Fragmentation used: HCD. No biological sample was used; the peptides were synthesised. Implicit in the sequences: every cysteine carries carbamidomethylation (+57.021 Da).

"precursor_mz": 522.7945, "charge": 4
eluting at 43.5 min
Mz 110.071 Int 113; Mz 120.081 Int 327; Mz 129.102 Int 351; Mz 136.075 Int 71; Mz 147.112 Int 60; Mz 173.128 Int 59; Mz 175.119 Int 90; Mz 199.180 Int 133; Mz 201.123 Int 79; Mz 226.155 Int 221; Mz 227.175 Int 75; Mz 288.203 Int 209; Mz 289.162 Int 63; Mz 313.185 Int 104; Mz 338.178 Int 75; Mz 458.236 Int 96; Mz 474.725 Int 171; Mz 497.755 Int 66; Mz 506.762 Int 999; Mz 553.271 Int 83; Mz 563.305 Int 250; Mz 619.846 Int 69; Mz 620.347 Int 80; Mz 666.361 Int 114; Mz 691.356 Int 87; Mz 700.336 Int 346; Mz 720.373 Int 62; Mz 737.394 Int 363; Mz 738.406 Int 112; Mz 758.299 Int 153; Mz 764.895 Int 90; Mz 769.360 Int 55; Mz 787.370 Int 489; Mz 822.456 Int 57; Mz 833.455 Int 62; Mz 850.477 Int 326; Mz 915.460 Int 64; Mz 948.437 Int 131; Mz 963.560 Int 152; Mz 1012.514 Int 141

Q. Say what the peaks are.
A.
y9++	506.76
y7+	787.37
b7+	737.39
y6+	700.34
b8+	850.48
y10++	563.31
int(PK)	226.16
b9+	963.56
y9+	1012.51
int(LL-CO)	199.18
b6+	666.36
H immonium	110.07
int(PKS)	313.19
y8++	458.24
y1+	175.12
b5+	553.27
y11++ M+1	620.35
y9+++	338.18
int(LL)	227.18
y11++	619.85
y9-H2O++	497.76
y8+	915.46
y2+	289.16
b8-NH3+	833.46
b7-NH3+	720.37
y7-H2O+	769.36

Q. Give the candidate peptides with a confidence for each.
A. NTSHLLALLLPKSPQGENR
Confidence: 0.99
Alternative assignments: none in contention